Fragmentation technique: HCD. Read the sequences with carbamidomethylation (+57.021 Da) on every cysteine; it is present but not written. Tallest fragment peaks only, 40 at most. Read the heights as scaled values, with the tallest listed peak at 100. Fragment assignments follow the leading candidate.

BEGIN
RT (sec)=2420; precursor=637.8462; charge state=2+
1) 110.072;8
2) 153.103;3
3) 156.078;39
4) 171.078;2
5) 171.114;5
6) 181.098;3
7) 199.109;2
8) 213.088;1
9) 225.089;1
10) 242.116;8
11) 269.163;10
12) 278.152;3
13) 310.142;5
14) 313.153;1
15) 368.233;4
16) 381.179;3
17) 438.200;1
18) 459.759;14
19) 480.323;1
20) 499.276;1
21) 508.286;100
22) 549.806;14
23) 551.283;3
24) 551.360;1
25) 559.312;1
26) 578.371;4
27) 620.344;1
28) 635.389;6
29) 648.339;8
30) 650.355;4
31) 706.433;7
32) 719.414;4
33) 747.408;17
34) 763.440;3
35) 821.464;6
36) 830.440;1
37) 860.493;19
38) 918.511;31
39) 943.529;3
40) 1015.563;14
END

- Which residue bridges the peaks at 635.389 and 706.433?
  The separation is 71.044, consistent with alanine (A) at residue mass 71.037.

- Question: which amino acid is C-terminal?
  Histidine, i.e. H.

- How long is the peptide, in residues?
  13 residues long.

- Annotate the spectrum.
  * 110.072 = immonium H
* 156.078 = y1+
* 171.114 = int(TP-CO)
* 181.098 = int(TP-H2O)
* 199.109 = int(TP)
* 213.088 = int(PD)
* 242.116 = b3-H2O+
* 269.163 = y2+
* 310.142 = int(PPD)
* 368.233 = y3+
* 381.179 = int(PPDA)
* 438.200 = int(PPDAG)
* 459.759 = y9++
* 499.276 = y10-H2O++
* 508.286 = y10++
* 549.806 = y11-H2O++
* 551.283 = int(PDAGPI)
* 578.371 = y5+
* 635.389 = y6+
* 706.433 = y7+
* 821.464 = y8+
* 918.511 = y9+
* 1015.563 = y10+

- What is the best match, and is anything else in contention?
    ASTPPDAGPIVIH, 99%